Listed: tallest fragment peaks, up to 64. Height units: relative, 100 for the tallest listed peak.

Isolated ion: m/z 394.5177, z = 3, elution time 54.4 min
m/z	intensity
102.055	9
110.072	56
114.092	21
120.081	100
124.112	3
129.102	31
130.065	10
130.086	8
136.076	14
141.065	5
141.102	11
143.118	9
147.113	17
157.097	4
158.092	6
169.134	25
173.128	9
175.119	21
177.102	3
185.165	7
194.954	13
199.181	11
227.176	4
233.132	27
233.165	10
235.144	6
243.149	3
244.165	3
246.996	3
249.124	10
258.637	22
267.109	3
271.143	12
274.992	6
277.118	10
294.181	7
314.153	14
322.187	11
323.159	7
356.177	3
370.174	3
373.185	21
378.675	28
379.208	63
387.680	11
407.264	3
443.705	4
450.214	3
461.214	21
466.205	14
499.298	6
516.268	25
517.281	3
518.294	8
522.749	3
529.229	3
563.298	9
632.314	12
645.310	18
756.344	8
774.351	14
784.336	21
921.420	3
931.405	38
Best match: M[Oxidation]IFEEHGFR
Confidence in the match: confident
Other candidates: none close
Modified residues: oxidation on M1; Calculated monoisotopic mass: 1180.5335 Da; Bond coverage: 7 of 8; Protein match: Fibronectin (FN1, P02751); Position in protein: 2141-2149; Taxon: Homo sapiens; Neutral mass: 1180.531 Da; Stretches of unproven order: M1-I2
Peak identities:
175.119	y1
322.187	y2
379.208	y3
516.268	y4
258.637	y4^2
645.310	y5
323.159	y5^2
774.351	y6
387.680	y6^2
921.420	y7
461.214	y7^2
158.092	y1-NH3
314.153	y5-H2O^2
756.344	y6-H2O
378.675	y6-H2O^2
233.132	a2
373.185	prec-CH4SO^3
249.124	internal FE-CO
267.109	internal EH
277.118	internal FE
102.055	immonium E
110.072	immonium H
120.081	immonium F

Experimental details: The sample was sourced from Homo sapiens. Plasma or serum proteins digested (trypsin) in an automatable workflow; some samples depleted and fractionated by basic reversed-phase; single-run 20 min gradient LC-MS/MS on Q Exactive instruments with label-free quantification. Sample details: extract: depleted plasma, basic reversed-phase peptide fraction; fraction: 7. Fragmentation | HCD.